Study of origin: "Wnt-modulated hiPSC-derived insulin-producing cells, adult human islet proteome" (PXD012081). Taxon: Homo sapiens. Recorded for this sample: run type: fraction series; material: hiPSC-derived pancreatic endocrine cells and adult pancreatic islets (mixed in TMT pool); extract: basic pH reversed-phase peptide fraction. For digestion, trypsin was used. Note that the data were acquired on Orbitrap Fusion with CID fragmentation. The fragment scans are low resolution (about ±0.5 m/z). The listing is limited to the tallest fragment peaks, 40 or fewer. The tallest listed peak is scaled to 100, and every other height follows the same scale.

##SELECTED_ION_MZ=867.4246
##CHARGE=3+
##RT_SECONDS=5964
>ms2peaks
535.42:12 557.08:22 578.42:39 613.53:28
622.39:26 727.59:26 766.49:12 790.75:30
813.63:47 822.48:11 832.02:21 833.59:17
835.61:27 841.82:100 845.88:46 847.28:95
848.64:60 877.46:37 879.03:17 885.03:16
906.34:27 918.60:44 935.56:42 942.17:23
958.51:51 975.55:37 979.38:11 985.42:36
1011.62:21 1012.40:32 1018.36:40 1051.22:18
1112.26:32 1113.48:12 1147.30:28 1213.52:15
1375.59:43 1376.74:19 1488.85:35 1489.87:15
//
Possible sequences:
1. [TMT6plex]-SAFSPESPDLDLHQGPDFQGAR [99%]
Elemental formula: C111[13C]4H171N30[15N]O38
Theoretical neutral mass: 2599.2506 Da
Share of listed intensity explained: 52%
Cleavages seen: 12 of 21
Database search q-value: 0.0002
Species: Homo sapiens
Stretches of unproven order: S1-F3, P5-E6, P8-D9, L10-D11, P16-D17, F18-A21
Fragment annotation:
b3	535.42
y10++	557.08
y5	578.42
y11++	613.53
b4	622.39
y13++	727.59
y7	790.75
b13++	813.63
y15++	833.59
y8	847.28
b6	848.64
b15++	906.34
b7	935.56
y9	975.55
b17++	1012.40
b21++	1213.52
b11	1375.59
b11 M+1	1376.74
b12	1488.85
b12 M+1	1489.87